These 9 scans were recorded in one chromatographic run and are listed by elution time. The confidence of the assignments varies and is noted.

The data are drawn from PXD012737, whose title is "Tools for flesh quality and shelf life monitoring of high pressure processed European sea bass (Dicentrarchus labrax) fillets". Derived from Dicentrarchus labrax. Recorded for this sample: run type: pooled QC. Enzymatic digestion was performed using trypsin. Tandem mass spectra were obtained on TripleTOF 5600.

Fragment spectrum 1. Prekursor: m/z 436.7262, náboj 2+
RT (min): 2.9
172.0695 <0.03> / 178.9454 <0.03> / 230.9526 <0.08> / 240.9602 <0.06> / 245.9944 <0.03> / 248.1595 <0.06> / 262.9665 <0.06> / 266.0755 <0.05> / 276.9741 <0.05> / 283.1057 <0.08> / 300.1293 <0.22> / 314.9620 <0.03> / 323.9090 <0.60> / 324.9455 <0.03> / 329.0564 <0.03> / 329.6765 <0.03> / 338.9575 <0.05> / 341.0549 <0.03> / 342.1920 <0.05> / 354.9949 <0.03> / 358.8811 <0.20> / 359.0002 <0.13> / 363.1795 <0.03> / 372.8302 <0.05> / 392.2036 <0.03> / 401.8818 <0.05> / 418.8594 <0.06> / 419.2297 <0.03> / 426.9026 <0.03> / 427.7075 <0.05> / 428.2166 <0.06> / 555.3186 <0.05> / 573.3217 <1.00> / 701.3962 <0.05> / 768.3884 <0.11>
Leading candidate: NGQPLDTK (80%)
Observed mass: 871.438 Da
Fragment assignments: 172.0695 b2, 248.1595 y2, 283.1057 b3-NH3, 300.1293 b3, 342.1920 y6-H2O++, 428.2166 precursor-NH3++, 573.3217 y5

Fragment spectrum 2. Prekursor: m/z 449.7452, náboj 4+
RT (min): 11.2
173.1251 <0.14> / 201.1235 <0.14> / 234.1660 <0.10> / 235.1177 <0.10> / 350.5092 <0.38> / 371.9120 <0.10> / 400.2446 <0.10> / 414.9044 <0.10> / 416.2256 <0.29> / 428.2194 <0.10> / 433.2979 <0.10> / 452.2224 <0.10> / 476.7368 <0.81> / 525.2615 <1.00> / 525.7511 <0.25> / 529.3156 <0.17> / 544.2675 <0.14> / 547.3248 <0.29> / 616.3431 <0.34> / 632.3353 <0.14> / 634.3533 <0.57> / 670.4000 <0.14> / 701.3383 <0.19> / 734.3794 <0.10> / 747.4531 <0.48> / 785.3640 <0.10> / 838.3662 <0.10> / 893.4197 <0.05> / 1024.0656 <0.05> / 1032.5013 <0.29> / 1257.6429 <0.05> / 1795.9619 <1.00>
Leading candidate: SIKGFTLPPHNSRGER (90%)
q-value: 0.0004 | Observed mass: 1794.952 Da | Stretches of unproven order: S1-I2, G4-F5, H10-R16
Fragment assignments: 173.1251 a2, 201.1235 b2, 235.1177 internal PH, 350.5092 y9+++, 428.2194 y7++, 476.7368 y8++, 525.2615 y9++, 616.3431 b6-H2O, 632.3353 y11++, 634.3533 b6, 701.3383 y6-NH3, 734.3794 y13++, 747.4531 b7, 1032.5013 y9-NH3, 1795.9619 precursor

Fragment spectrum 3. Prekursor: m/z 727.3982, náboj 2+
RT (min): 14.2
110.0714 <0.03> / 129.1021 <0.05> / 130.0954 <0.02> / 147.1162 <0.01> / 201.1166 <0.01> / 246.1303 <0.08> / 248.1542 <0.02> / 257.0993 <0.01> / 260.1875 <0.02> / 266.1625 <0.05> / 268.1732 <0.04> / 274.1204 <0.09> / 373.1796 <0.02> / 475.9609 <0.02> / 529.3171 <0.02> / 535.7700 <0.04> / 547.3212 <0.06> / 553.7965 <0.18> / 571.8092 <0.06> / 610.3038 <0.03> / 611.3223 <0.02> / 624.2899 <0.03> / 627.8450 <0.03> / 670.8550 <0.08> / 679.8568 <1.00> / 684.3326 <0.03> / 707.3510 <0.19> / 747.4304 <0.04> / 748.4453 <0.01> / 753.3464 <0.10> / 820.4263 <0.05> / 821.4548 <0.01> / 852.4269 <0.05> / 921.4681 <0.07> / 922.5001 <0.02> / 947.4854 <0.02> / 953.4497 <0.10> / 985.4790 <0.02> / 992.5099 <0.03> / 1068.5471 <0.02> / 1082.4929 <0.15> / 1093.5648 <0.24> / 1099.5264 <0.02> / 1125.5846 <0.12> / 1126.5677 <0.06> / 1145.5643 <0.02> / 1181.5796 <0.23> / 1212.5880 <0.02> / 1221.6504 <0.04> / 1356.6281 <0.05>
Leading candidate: SIKGFTLPPHNSR (90%)
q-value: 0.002 | Observed mass: 1452.782 Da | Stretches of unproven order: S1-K3, P9-R13
Fragment assignments: 110.0714 Imm-H, 610.3038 y5, 707.3510 y6, 747.4304 b7, 820.4263 y7, 921.4681 y8, 1068.5471 y9, 1125.5846 y10

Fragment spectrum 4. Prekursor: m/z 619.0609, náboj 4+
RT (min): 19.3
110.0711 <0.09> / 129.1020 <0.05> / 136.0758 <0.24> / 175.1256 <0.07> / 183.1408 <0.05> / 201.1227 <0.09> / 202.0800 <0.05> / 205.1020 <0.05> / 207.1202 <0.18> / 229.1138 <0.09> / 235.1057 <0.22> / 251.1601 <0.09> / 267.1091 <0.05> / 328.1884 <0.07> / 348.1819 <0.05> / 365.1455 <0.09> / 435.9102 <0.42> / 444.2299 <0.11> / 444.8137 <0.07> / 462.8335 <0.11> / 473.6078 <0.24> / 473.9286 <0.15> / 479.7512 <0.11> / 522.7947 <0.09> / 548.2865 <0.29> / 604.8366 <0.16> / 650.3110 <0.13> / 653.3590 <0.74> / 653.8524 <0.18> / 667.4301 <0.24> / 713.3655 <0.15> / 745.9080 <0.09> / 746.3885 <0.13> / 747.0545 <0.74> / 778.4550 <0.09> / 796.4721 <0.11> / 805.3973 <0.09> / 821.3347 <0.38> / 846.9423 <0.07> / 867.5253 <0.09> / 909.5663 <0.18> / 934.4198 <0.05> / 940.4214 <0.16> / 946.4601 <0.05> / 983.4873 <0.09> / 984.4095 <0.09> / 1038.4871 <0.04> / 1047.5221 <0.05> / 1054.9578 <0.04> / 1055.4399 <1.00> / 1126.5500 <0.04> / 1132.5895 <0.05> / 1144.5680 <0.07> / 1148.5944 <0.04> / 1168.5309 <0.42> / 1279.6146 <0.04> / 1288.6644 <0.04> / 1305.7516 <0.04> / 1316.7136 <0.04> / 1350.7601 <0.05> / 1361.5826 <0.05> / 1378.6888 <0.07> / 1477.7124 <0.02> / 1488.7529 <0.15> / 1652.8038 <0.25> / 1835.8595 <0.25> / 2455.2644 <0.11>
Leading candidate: AYTGREFDDLPLHEQAEAVRR (90%)
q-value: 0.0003 | Observed mass: 2472.214 Da | Stretches of unproven order: A1-Y2, G4-D8, E14-R21
Fragment assignments: 110.0711 Imm-H, 136.0758 Imm-Y, 235.1057 b2, 267.1091 internal HE, 435.9102 y11+++, 473.6078 y12+++, 479.7512 y8++, 548.2865 y9++, 604.8366 y10++, 653.3590 y11++, 713.3655 y18+++, 747.0545 y19+++, 940.4214 b8, 1055.4399 b9, 1168.5309 b10, 1288.6644 y11-NH3, 1378.6888 b12

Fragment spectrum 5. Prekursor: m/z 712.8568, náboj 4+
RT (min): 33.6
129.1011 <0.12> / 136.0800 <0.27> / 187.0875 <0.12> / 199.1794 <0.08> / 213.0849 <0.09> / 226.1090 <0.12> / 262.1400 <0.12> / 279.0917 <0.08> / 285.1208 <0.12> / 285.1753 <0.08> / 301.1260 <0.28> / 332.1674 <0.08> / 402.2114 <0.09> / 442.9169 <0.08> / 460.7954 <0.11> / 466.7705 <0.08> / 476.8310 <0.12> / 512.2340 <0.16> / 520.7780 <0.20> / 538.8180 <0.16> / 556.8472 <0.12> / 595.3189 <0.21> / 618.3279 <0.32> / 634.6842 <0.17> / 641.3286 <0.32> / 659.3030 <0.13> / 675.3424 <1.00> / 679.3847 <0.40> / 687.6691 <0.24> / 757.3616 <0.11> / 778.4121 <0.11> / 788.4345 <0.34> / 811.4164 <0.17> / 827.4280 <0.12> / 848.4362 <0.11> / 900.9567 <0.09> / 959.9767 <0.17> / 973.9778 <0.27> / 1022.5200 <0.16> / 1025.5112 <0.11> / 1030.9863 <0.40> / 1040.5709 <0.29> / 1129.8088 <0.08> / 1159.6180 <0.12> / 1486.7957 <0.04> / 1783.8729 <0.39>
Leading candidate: GKAEAHFSLVHYAGTVDYNIGGWLDK (90%)
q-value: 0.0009 | Observed mass: 2847.398 Da | Stretches of unproven order: G1-V10, H11-D17, G22-L24, D25-K26
Fragment assignments: 129.1011 y1-H2O, 262.1400 y2, 520.7780 b10++, 618.3279 y5, 675.3424 y6, 687.6691 b19+++, 788.4345 y7, 973.9778 b18++, 1030.9863 b19++, 1040.5709 b10, 1159.6180 b11-H2O, 1783.8729 b17

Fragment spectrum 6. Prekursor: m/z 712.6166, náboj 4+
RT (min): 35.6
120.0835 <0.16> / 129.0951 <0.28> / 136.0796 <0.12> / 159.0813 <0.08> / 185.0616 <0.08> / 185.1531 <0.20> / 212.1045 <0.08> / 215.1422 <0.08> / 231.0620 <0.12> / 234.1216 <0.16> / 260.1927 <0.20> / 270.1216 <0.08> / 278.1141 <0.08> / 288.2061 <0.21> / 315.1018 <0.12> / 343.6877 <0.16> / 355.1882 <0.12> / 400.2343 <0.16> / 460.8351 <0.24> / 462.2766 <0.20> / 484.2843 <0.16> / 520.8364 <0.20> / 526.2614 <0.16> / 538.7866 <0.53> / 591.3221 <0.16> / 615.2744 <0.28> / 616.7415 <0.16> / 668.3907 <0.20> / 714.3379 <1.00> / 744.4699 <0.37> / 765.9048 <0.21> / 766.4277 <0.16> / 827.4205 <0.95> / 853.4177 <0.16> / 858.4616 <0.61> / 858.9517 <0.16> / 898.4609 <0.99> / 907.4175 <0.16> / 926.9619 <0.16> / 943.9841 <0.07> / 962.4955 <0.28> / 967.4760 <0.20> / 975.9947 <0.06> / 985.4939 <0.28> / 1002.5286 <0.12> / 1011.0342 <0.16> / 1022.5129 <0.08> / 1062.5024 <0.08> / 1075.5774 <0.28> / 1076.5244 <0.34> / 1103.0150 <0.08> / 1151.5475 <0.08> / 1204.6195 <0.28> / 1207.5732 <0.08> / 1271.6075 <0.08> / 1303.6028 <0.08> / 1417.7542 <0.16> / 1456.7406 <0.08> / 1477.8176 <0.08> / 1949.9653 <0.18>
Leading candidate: DDLRDVLASM[Oxidation]GQLNVKNEELEAMIK (90%)
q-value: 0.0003 | Observed mass: 2846.437 Da | Stretches of unproven order: L3-D5, G11-Q12, N14-V15, E18-L20, A22-M23, I24-K25
Fragment assignments: 231.0620 b2, 260.1927 y2, 462.2766 y4, 484.2843 internal LRDV, 591.3221 y5, 615.2744 b5, 714.3379 b6, 765.9048 y13++, 827.4205 b7, 858.4616 y15++, 898.4609 b8, 962.4955 y8, 967.4760 b9-H2O, 985.4939 b9, 1076.5244 y9, 1204.6195 y10, 1417.7542 y12, 1949.9653 y17

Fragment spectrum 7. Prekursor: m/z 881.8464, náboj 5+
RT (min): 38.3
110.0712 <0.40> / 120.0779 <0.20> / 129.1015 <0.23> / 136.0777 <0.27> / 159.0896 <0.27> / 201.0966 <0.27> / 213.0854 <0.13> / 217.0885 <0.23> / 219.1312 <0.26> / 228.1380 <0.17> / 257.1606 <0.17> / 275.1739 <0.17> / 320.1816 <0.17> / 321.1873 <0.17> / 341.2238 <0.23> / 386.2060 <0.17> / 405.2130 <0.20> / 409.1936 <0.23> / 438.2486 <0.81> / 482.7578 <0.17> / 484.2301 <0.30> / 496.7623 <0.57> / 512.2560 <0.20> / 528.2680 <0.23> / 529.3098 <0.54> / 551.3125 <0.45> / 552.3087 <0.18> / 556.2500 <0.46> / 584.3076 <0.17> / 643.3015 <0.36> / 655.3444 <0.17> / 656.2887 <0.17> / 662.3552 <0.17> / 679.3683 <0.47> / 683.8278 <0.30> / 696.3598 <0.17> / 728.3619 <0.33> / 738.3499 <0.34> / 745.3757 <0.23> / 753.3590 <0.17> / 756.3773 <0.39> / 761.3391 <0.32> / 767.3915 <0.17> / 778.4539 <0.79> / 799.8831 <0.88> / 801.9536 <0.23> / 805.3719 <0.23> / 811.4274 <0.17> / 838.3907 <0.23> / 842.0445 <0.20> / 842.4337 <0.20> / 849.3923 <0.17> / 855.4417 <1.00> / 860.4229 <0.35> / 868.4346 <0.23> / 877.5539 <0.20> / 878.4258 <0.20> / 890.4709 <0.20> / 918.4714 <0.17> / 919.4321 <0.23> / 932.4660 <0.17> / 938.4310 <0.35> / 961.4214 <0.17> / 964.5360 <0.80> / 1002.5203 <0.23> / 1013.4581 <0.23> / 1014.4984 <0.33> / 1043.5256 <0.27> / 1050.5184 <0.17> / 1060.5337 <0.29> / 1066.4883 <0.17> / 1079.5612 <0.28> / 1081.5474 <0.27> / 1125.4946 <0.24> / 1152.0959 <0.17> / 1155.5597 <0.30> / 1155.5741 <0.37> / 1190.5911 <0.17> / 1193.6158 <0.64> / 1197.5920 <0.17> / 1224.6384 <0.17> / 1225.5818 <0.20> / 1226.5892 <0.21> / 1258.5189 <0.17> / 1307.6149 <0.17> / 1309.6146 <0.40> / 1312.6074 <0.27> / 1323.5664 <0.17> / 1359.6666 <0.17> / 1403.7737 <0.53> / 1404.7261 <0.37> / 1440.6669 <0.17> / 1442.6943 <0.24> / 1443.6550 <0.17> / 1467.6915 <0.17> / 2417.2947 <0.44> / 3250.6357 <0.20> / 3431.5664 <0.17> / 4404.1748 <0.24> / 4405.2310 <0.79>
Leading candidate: AEAHFSLVHYAGTVDYNIGGWLDKNKDPLNDSVVQLYQK (90%)
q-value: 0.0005 | Observed mass: 4404.196 Da | Stretches of unproven order: A1-F5, S6-L7, H9-Y10, G12-D15, Y16-N17, I18-G20, W21-L22, D23-D27, P28-L29, S32-V33, L36-Y37, Q38-K39
Fragment assignments: 110.0712 Imm-H, 120.0779 Imm-F, 129.1015 y1-H2O, 136.0777 Imm-Y, 159.0896 Imm-W, 257.1606 y2-H2O, 275.1739 y2, 405.2130 internal QLY, 551.3125 y4, 556.2500 b5, 662.3552 y5-NH3, 679.3683 y5, 683.8278 b13-H2O++, 738.3499 b7-H2O, 756.3773 b7, 778.4539 y6, 799.8831 b15++, 855.4417 b8, 878.4258 precursor-NH3^5, 938.4310 b17++, 964.5360 y8, 1002.5203 y17++, 1014.4984 b19-H2O++, 1060.5337 y28+++, 1079.5612 y9, 1152.0959 y19++, 1155.5597 b10, 1193.6158 y10, 1226.5892 b11, 1403.7737 y12, 3250.6357 y29

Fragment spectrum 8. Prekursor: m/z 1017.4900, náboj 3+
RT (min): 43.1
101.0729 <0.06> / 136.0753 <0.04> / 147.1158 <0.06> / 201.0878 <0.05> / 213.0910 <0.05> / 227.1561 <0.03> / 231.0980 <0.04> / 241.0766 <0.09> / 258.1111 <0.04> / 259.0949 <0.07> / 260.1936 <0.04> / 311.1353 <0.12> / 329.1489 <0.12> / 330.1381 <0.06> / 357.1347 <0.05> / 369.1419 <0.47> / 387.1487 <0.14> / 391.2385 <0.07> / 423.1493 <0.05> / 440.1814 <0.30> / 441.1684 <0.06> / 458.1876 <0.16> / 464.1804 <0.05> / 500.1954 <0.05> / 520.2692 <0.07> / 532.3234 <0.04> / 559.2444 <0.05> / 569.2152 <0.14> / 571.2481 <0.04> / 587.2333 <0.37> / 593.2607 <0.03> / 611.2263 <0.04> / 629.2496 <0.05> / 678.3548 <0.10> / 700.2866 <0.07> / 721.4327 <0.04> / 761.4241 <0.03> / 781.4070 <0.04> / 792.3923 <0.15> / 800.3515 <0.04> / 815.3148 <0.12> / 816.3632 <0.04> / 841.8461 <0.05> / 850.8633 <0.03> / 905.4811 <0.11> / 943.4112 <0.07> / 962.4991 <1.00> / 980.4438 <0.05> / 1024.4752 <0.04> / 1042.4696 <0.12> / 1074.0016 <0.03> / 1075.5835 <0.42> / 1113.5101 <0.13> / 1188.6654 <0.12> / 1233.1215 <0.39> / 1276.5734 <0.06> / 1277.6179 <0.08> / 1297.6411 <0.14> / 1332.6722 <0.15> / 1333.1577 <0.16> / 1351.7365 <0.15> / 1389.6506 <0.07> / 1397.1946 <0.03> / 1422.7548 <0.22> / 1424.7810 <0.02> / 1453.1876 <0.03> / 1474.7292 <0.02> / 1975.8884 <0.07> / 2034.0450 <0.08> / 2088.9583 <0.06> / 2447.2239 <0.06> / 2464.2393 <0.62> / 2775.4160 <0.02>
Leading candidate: EEQAEPDGTEEADKVAYLLGLNSAEMLK (99%)
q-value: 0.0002 | Observed mass: 3049.448 Da | Stretches of unproven order: P6-K14, S23-E25, L27-K28
Fragment assignments: 136.0753 Imm-Y, 201.0878 internal AE, 231.0980 a2, 258.1111 internal EQ, 259.0949 b2, 260.1936 y2, 311.1353 internal EQA-H2O, 329.1489 internal EQA, 369.1419 b3-H2O, 387.1487 b3, 391.2385 y3, 440.1814 b4-H2O, 441.1684 b4-NH3, 458.1876 b4, 569.2152 b5-H2O, 587.2333 b5, 678.3548 y6, 761.4241 y14++, 792.3923 y7, 841.8461 b16-NH3++, 905.4811 y8, 962.4991 y9, 1075.5835 y10, 1188.6654 y11, 1332.6722 y25++, 1351.7365 y12, 1422.7548 y13, 1975.8884 b18, 2088.9583 b19, 2447.2239 y23-NH3, 2464.2393 y23

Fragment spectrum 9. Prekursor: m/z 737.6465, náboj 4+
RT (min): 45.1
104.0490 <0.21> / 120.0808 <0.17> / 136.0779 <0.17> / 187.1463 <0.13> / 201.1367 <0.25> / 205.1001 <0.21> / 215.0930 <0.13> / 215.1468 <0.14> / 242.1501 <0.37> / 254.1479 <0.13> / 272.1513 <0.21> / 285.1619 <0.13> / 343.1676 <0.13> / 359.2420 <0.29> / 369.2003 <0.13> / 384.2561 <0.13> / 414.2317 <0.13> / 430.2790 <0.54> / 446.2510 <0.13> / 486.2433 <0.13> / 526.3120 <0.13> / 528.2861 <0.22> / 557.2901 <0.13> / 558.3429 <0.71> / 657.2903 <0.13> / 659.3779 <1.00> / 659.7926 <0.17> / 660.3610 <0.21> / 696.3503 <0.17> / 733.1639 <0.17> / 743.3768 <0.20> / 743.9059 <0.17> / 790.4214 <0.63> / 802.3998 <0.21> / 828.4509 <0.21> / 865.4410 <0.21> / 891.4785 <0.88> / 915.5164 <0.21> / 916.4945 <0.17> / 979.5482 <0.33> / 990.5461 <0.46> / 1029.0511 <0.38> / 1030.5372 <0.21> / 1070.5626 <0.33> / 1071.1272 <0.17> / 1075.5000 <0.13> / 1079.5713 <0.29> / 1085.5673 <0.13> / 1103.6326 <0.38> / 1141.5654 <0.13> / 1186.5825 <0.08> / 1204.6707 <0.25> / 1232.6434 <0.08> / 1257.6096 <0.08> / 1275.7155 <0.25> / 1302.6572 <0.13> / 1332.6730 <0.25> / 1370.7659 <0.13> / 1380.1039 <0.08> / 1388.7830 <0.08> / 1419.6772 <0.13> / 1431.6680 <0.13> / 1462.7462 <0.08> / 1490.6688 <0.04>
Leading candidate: AGLLGTLEEM[Oxidation]RDEKLATLVTMTQALAR (99%)
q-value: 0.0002 | Observed mass: 2946.557 Da | Stretches of unproven order: A1-L3, L4-D12, L25-R27
Fragment assignments: 242.1501 b3, 359.2420 y3, 430.2790 y4, 558.3429 y5, 659.3779 y6, 790.4214 y7, 891.4785 y8, 990.5461 y9, 1029.0511 b19++, 1070.5626 b20-H2O++, 1079.5713 b20++, 1103.6326 y10, 1204.6707 y11, 1275.7155 y12, 1302.6572 b12, 1370.7659 y13-H2O, 1388.7830 y13, 1431.6680 b13